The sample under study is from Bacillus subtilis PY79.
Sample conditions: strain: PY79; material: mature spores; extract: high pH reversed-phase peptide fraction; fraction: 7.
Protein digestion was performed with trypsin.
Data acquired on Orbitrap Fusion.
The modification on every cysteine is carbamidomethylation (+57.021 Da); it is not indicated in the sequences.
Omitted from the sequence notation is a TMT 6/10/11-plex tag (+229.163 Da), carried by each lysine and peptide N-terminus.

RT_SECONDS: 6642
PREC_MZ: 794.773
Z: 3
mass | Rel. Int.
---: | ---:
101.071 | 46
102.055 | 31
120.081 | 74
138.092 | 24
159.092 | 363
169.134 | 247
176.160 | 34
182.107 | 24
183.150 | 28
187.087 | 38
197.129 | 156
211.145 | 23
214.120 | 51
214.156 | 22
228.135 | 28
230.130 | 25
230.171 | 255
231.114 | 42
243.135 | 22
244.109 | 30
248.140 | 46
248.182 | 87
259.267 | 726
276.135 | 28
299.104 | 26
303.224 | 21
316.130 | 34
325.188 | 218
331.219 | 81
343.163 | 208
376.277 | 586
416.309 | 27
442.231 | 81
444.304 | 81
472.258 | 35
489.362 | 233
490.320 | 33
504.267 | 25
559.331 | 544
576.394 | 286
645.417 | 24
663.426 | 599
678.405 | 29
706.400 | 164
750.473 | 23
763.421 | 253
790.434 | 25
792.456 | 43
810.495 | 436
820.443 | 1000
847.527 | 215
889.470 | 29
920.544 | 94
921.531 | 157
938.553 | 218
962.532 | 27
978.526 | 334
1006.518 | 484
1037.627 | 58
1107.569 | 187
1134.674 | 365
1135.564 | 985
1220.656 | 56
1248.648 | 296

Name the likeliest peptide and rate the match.
TIDFGGWELPVQFSSIK
Est. probability: 99%
Lower-ranked matches: none found

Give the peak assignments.
376.277	y1
489.362	y2
576.394	y3
663.426	y4
810.495	y5
938.553	y6
1037.627	y7
1134.674	y8
331.219	b1
444.304	b2
559.331	b3
706.400	b4
763.421	b5
820.443	b6
1006.518	b7
1135.564	b8
1248.648	b9
645.417	y4-H2O
920.544	y6-H2O
921.531	y6-NH3
303.224	a1
416.309	a2
678.405	a4
978.526	a7
1107.569	a8
1220.656	a9
169.134	PV-CO internal
183.150	LP-CO internal
197.129	PV internal
211.145	LP internal
228.135	VQ internal
243.135	EL internal
244.109	GW internal
248.140	QF-CO internal
276.135	QF internal
316.130	WE internal
325.188	PVQ internal
472.258	PVQF internal
101.071	immonium Q
102.055	immonium E
120.081	immonium F
159.092	immonium W
230.171	cleaved tag

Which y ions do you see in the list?
y1, y2, y3, y4, y5, y6, y7 and y8.

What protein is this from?
Aminomethyltransferase (gcvT, P54378), residues 18 to 34.

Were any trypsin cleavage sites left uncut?
No, none.

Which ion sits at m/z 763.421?
m/z 763.421 = b5; the first 5 residues (TIDFG), charge 1+.